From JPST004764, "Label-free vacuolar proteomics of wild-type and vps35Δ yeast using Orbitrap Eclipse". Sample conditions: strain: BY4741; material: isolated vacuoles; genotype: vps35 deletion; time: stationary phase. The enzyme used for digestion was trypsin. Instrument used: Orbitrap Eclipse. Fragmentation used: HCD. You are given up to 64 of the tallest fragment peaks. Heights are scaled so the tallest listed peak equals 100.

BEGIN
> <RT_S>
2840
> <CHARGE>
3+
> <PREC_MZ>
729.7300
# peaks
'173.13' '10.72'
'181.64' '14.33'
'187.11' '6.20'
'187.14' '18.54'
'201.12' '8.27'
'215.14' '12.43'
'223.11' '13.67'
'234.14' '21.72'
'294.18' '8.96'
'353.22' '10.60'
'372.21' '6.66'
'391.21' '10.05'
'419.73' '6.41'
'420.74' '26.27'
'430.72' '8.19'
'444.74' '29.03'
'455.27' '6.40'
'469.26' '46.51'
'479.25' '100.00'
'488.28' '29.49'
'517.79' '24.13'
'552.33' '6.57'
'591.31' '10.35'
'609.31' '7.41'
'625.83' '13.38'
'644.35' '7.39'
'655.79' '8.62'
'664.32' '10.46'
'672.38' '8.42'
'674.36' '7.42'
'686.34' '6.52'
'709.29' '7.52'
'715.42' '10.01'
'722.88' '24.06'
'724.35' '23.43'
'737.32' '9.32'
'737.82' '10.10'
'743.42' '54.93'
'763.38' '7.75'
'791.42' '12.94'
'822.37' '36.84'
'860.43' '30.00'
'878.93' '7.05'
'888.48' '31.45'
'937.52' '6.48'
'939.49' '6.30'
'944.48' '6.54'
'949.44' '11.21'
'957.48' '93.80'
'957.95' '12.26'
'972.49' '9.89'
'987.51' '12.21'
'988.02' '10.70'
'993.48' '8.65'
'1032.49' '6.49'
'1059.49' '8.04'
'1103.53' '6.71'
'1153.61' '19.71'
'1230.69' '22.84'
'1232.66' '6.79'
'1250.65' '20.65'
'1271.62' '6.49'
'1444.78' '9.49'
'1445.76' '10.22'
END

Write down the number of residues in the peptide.
It contains 22 residues.

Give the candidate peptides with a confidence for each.
APALPGHVPPPPVPPVLSDDSK, 99%

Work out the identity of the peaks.
234.14: y2
664.32: y6
763.38: y7
860.43: y8
430.72: y8 2+
957.48: y9
479.25: y9 2+
1153.61: y11
1250.65: y12
625.83: y12 2+
674.36: y13 2+
722.88: y14 2+
353.22: b4
644.35: b7
743.42: b8
372.21: b8 2+
420.74: b9 2+
937.52: b10
469.26: b10 2+
517.79: b11 2+
1230.69: b13
715.42: a8
173.13: int(LS-CO)
201.12: int(LS)
294.18: int(VPP)
391.21: int(PGHV)
488.28: int(PPPPV)

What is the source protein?
Verprolin (VRP1, P37370), residues 607 to 628.